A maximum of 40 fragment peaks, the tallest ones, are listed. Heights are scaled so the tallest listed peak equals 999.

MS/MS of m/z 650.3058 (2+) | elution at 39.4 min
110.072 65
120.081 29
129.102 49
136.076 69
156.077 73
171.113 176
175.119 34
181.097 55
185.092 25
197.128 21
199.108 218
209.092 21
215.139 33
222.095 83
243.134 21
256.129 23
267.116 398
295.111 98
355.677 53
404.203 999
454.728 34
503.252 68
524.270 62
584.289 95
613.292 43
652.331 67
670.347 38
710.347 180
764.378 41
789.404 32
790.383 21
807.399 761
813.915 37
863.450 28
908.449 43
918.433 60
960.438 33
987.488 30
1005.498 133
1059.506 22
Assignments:
156.077,y1 +H
613.292,y5
710.347,y6 +P
355.677,y6^2
807.399,y7 +P
404.203,y7^2
908.449,y8 +T
454.728,y8^2
1005.498,y9 +P
503.252,y9^2
295.111,b2 +MY
987.488,y9-18
267.116,a2
171.113,int(PT-28)
181.097,int(PT-18)
185.092,int(PS)
199.108,int(PT)
215.139,int(LE-28)
243.134,int(LE)
524.270,int(PPSLE)
652.331,int(PPSLEQ)
110.072,imm. H
136.076,imm. Y
Leading candidate: MYPTPPSLEQH
Estimated probability: 0.99
Not ruled out: n/a
PTMs: none
Chemical formula: C58H86N14O18S
Bond coverage: 6 of 10
Protein match: Mediator of RNA polymerase II transcription subunit 13 (MED13, Q9UHV7)
Protein positions: 833-843
Order not fixed by the main ion series: M1-Y2, S7-Q10

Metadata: Taxon: Homo sapiens. Fragmentation was carried out by HCD.